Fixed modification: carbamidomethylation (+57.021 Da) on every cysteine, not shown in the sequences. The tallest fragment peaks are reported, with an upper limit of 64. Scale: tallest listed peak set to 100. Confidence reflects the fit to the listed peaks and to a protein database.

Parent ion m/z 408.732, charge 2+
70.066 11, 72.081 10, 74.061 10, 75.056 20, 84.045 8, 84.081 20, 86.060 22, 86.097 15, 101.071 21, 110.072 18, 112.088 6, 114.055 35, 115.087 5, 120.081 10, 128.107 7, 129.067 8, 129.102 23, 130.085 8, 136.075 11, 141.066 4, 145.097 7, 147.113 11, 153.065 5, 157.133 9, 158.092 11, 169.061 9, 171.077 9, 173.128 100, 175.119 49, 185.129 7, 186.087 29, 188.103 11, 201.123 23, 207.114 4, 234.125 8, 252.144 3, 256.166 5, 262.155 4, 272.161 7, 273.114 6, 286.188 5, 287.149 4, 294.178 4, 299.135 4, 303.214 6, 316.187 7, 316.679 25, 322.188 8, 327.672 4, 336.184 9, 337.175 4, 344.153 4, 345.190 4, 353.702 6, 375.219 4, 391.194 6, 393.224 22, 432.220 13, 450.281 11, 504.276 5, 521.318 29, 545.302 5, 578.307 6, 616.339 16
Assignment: TVAIAADR (98%)
PTMs: none | Formula: C34H61N11O12 | Calculated monoisotopic mass: 815.4501 Da | Cleavages seen: 4 of 7 | Order not shown by the fragments: T1-V2, A5-D7
Fragment annotation: 175.119: y(1)+ +R; 432.220: y(4)+ +AAD; 545.302: y(5)+ +I; 616.339: y(6)+ +A; 201.123: b(2)+ +TV; 272.161: b(3)+ +A; 158.092: y(1)-NH3+; 344.153: y(3)-NH3+; 74.061: a(1)+; 173.128: a(2)+; 256.166: AIA internal; 72.081: immonium V; 86.097: immonium L/I; 112.088: immonium R-NH3

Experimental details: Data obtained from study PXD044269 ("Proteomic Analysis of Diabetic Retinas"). The origin of the sample is Mus musculus. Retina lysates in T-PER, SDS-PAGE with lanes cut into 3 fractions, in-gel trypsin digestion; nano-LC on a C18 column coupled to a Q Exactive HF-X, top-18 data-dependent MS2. Sample conditions: strain: C57BL/6J; material: retina; extract: global proteome (no glycan enrichment). The digesting enzyme was trypsin. Dissociation method: HCD.